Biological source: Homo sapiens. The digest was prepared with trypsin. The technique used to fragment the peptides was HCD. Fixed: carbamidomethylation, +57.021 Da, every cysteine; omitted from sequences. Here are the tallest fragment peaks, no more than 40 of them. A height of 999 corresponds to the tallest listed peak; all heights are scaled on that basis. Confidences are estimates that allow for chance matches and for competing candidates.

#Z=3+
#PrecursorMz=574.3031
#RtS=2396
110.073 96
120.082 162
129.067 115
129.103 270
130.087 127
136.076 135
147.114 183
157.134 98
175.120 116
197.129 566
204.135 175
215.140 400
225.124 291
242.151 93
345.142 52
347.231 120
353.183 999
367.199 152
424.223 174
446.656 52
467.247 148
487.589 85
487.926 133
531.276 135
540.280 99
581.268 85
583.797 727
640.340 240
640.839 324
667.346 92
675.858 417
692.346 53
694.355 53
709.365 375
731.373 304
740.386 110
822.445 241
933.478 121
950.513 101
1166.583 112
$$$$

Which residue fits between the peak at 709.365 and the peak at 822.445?
Peak-to-peak difference 113.080; matches leucine or isoleucine (L/I), residue mass 113.084.

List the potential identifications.
ELQALSEQLGREYGK - secure, 99%

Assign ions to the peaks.
147.114 (y1) | 204.135 (y2) | 367.199 (y3) | 709.365 (y6) | 822.445 (y7) | 950.513 (y8) | 540.280 (y9 2+) | 1166.583 (y10) | 583.797 (y10 2+) | 640.340 (y11 2+) | 675.858 (y12 2+) | 129.103 (y1-H2O) | 130.087 (y1-NH3) | 692.346 (y6-NH3) | 933.478 (y8-NH3) | 467.247 (y8-NH3 2+) | 531.276 (y9-H2O 2+) | 667.346 (y12-NH3 2+) | 731.373 (y13-NH3 2+) | 225.124 (b2-H2O) | 353.183 (b3-H2O) | 424.223 (b4-H2O) | 215.140 (a2) | 242.151 (internal LQ) | 345.142 (internal SEQ) | 136.076 (immonium Y) | 640.839 (y11 2+ isotope)

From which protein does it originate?
Ran-binding protein 10 (RANBP10, Q6VN20), residues 517 to 531.

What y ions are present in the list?
y1, y2, y3, y6, y7, y8, y9, y10, y11 and y12.

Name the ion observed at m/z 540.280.
The ion y9 2+ gives the peak at m/z 540.280; it corresponds to the last 9 residues (EQLGREYGK), charge 2+.